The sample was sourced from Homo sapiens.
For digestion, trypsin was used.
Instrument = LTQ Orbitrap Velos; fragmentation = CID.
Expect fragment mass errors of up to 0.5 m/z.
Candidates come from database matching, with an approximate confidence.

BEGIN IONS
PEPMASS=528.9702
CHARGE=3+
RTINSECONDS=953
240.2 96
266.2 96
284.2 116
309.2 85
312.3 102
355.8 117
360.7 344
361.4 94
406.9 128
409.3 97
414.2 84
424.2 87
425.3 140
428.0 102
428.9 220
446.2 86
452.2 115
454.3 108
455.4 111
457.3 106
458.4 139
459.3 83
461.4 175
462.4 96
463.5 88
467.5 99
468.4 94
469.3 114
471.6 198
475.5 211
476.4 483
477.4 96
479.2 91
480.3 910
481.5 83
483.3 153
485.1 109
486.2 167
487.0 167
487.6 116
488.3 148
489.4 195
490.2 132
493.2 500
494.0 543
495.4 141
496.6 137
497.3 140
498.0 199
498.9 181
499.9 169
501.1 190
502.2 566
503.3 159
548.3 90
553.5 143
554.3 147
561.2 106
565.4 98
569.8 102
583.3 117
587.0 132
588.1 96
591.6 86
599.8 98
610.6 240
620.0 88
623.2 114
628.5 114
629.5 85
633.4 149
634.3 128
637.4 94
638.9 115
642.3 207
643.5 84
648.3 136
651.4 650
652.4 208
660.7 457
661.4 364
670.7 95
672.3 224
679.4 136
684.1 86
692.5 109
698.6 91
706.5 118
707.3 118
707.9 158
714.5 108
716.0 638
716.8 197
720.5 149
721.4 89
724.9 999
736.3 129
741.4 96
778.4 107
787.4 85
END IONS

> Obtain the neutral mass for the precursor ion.
1583.889 Da = 3 × (m/z − 1.00728).

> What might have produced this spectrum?
K[+8.0142]QTLSLQAQR[+10.0083]EEK[+8.0142]
Match confidence: 99%

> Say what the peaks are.
724.9 y12²⁺ | 651.4 b11²⁺ | 716.0 b12²⁺ | 660.7 y11²⁺ | 610.6 y10²⁺ | 679.4 b6 | 587.0 b10²⁺ | 707.3 y5 | 284.2 y2 | 778.4 y6

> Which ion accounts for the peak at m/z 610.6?
m/z 610.6: y10²⁺, the last 10 residues (LSLQAQREEK), charge 2+.

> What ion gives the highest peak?
The peak at m/z 724.9 is the ion y12²⁺, which here means the last 12 residues (QTLSLQAQREEK), charge 2+.

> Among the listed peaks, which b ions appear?
b6, b10, b11 and b12.

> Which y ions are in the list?
y2, y5, y6, y10, y11 and y12.